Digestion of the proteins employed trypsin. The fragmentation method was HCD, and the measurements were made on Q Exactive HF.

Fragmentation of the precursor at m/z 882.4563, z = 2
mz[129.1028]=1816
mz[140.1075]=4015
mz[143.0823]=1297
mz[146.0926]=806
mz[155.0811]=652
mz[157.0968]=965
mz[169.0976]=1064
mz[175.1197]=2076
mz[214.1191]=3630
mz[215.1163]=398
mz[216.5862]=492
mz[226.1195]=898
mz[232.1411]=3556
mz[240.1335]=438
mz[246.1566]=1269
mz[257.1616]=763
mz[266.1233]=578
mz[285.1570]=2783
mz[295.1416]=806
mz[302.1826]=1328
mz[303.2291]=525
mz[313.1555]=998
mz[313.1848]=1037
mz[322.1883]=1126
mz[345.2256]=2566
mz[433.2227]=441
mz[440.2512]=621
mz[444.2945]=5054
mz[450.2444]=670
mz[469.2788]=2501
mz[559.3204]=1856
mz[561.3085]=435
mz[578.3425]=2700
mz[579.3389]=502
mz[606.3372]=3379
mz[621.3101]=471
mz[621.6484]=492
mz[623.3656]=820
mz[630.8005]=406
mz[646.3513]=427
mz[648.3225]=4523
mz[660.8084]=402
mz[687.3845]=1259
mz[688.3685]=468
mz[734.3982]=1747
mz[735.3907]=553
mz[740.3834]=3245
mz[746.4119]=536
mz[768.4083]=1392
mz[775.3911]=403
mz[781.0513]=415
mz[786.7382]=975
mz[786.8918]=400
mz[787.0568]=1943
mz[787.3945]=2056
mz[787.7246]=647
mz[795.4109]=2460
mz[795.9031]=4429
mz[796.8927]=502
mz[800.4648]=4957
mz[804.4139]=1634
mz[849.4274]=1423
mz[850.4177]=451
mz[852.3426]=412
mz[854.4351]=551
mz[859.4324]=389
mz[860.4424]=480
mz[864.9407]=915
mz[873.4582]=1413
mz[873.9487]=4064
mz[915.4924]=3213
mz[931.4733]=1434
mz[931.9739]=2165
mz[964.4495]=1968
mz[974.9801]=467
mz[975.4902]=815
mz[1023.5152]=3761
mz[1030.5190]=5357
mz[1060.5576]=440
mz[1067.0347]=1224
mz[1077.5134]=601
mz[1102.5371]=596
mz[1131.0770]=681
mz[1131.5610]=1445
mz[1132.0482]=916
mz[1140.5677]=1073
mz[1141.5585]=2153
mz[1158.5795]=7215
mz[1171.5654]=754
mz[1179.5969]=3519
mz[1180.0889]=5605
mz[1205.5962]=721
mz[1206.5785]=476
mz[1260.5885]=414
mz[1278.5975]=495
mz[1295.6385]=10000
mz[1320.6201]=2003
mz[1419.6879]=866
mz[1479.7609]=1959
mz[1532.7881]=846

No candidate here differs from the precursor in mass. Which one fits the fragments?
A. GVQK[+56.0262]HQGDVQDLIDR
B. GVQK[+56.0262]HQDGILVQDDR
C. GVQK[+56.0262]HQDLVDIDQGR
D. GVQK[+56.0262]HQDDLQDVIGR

D, sequence GVQK[+56.0262]HQDDLQDVIGR. The b and y ions that match come to 14 for A, 16 for B, 18 for C and 27 for D.

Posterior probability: 0.90
Annotated peaks: 129.1028 -> a2, 157.0968 -> b2, 175.1197 -> y1, 215.1163 -> y2-NH3, 232.1411 -> y2, 257.1616 -> a3, 266.1233 -> HQ internal, 285.1570 -> b3, 322.1883 -> K[+56.0262]H internal, 345.2256 -> y3, 444.2945 -> y4, 450.2444 -> QK[+56.0262]H internal, 469.2788 -> b4, 559.3204 -> y5, 578.3425 -> a5, 606.3372 -> b5, 648.3225 -> y11 2+, 660.8084 -> b11 2+, 687.3845 -> y6, 734.3982 -> b6, 740.3834 -> y12 2+, 786.8918 -> b14-NH3 2+, 795.9031 -> y13-NH3 2+, 800.4648 -> y7, 804.4139 -> y13 2+, 849.4274 -> b7, 873.4582 -> p-H2O 2+, 873.9487 -> p-NH3 2+, 915.4924 -> y8, 964.4495 -> b8, 1030.5190 -> y9, 1140.5677 -> y10-H2O, 1141.5585 -> y10-NH3, 1158.5795 -> y10, 1205.5962 -> b10, 1295.6385 -> y11, 1320.6201 -> b11, 1419.6879 -> b12, 1479.7609 -> y12, 1532.7881 -> b13